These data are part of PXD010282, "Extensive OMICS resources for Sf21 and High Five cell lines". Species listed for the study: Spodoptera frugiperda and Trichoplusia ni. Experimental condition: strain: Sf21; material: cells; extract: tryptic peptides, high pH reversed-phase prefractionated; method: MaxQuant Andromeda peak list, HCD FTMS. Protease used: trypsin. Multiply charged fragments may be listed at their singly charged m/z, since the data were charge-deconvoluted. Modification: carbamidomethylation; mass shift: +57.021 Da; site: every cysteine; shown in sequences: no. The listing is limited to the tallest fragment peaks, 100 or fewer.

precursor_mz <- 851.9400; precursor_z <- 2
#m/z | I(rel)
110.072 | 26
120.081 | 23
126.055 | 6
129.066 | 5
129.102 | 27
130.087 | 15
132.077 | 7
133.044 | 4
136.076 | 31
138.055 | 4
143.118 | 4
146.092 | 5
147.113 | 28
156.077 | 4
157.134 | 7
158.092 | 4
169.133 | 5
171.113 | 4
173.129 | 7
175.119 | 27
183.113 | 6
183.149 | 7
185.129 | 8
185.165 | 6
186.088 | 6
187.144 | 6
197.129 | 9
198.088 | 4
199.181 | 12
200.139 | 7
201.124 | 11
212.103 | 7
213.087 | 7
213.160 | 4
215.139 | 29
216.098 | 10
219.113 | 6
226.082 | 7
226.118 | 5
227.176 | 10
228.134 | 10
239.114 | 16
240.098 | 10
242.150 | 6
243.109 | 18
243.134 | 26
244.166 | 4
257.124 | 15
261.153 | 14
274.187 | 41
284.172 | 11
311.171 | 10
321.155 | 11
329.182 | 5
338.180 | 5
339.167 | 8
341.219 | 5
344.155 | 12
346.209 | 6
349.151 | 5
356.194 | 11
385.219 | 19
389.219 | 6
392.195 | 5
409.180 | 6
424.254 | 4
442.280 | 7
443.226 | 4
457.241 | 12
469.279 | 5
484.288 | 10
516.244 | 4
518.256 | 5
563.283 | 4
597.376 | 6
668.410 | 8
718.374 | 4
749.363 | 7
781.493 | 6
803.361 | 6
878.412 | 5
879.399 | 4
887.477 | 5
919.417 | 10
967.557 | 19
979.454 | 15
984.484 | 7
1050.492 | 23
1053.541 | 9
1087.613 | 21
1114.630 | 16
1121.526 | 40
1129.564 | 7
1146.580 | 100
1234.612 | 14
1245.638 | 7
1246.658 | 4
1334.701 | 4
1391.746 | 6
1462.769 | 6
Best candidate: LLNQLAATENLMESR (confidence 99%)
Modifications: none
Elemental formula: C71H123N21O25S
Bonds covered: 9 of 14
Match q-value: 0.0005
Neutral mass: 1701.865 Da
Residues the ladder does not order: N10-S14
Matched peaks:
158.092 y1-NH3
175.119 y1
199.181 a2
227.176 b2
341.219 b3
469.279 b4
749.363 y6
878.412 y7
979.454 y8
1050.492 y9
1121.526 y10
1234.612 y11